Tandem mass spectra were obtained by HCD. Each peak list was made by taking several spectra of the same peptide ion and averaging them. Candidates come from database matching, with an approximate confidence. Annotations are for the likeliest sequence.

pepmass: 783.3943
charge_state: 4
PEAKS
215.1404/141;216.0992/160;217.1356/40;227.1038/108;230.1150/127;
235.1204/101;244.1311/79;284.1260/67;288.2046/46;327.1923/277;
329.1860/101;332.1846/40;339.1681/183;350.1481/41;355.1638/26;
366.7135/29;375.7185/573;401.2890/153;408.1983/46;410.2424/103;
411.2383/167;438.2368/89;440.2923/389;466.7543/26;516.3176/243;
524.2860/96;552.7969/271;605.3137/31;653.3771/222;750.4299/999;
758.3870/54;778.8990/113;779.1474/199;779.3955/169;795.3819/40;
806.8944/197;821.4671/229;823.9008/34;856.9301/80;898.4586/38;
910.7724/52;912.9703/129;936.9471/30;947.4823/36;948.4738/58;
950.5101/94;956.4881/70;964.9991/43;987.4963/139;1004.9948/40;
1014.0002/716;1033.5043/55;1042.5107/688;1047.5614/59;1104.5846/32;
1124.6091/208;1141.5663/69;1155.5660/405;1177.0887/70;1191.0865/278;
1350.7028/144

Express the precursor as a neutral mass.
Computed: 3129.548 Da. Method: (m/z − 1.00728) × 4.

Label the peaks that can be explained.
{"PE internal": 227.1038, "PH internal": 235.1204, "GPE internal": 284.1260, "y2": 288.2046, "y5++": 327.1923, "b3": 339.1681, "PHD internal": 350.1481, "GPEA internal": 355.1638, "y6-H2O++": 366.7135, "y6++": 375.7185, "y3": 401.2890, "a4": 410.2424, "y7++": 411.2383, "b4": 438.2368, "y8-H2O++": 466.7543, "y4": 516.3176, "y9++": 524.2860, "y10++": 552.7969, "y5": 653.3771, "y6": 750.4299, "parent-H2O++++": 778.8990, "parent-NH3++++": 779.1474, "parent-NH3++++ iso1": 779.3955, "b14++": 806.8944, "y7": 821.4671, "y24+++": 898.4586, "b25+++": 910.7724, "b16++": 912.9703, "b17-H2O++": 947.4823, "y8": 950.5101, "b17++": 956.4881, "b18-H2O++": 1004.9948, "b18++": 1014.0002, "b19-H2O++": 1033.5043, "b19++": 1042.5107, "y9": 1047.5614, "y10": 1104.5846, "b22++": 1191.0865}

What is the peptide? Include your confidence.
Q(pyro)LNVFEGERVERGDVISDGPEAPHDILR
Posterior probability: 0.99

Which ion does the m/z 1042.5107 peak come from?
m/z 1042.5107 corresponds to b19++, i.e. the first 19 residues (QLNVFEGERVERGDVISDG), charge 2+.

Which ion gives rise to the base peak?
The signal at m/z 750.4299 corresponds to y6, namely the last 6 residues (PHDILR), charge 1+.

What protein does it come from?
DNA-directed RNA polymerase subunit beta' (rpoC, P0A8T7), residues 1195 to 1222.